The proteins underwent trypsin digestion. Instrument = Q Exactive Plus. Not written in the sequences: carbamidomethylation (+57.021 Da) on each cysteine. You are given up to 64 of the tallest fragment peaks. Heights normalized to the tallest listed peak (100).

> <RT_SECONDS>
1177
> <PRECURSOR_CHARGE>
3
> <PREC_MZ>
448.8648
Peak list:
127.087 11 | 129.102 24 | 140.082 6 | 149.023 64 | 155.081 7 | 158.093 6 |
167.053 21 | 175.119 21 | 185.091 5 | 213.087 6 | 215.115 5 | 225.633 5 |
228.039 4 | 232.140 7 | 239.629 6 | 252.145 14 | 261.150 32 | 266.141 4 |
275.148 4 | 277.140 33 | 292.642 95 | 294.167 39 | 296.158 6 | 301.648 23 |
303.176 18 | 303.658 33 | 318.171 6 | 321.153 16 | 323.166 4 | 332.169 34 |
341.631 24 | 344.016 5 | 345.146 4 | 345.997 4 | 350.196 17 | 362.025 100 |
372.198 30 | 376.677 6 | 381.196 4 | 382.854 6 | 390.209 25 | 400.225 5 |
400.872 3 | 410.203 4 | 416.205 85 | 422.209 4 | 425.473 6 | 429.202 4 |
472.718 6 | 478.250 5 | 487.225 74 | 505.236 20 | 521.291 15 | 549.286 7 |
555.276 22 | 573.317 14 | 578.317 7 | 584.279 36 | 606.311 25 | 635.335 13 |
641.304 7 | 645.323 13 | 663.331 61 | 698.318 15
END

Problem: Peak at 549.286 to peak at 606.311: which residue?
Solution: The residue mass of glycine (G) is 57.021, which matches the gap of 57.025.

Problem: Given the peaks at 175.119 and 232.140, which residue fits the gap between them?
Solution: Gap: 57.021 | Match: glycine (G) | Residue mass: 57.021

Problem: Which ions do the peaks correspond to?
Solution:
| m/z | ion |
|---|---|
| 127.087 | internal-GP-CO |
| 155.081 | internal-GP |
| 158.093 | y(1)-NH3 |
| 175.119 | y(1) |
| 185.091 | internal-PS |
| 213.087 | internal-PD |
| 215.115 | y(2)-NH3 |
| 232.140 | y(2) |
| 239.629 | b(4) 2+ |
| 266.141 | b(5)-H2O 2+ |
| 275.148 | b(5) 2+ |
| 277.140 | b(2)-NH3 |
| 292.642 | y(6)-H3PO4 2+ |
| 294.167 | b(2) |
| 303.176 | y(3) |
| 303.658 | b(6) 2+ |
| 321.153 | y(7)-H3PO4 2+ |
| 323.166 | b(7)-H2O 2+ |
| 332.169 | b(7) 2+ |
| 341.631 | y(6) 2+ |
| 372.198 | y(4)-H3PO4 |
| 416.205 | p-H3PO4 3+ |
| 429.202 | b(9)-H2O 2+ |
| 472.718 | b(10)-H3PO4 2+ |
| 478.250 | b(4) |
| 487.225 | y(5)-H3PO4 |
| 521.291 | a(5) |
| 549.286 | b(5) |
| 555.276 | y(12)-H3PO4 2+ |
| 578.317 | a(6) |
| 584.279 | y(6)-H3PO4 |
| 606.311 | b(6) |
| 635.335 | a(7) |
| 641.304 | y(7)-H3PO4 |
| 645.323 | b(7)-H2O |
| 663.331 | b(7) |
| 698.318 | y(8)-H3PO4 |

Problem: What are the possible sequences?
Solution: HRPSAGGPDS[Phospho]AGR
Estimated confidence: 0.99
Close rivals: none in contention

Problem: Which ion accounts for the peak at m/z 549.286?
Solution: The m/z 549.286 peak is b(5), meaning the first 5 residues (HRPSA), charge 1+.

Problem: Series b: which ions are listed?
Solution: b2, b4, b5, b6 and b7.

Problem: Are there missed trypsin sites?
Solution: None were missed.

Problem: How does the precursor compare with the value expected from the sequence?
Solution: Since the calculated m/z is 448.8650, the error works out to -0.4 ppm.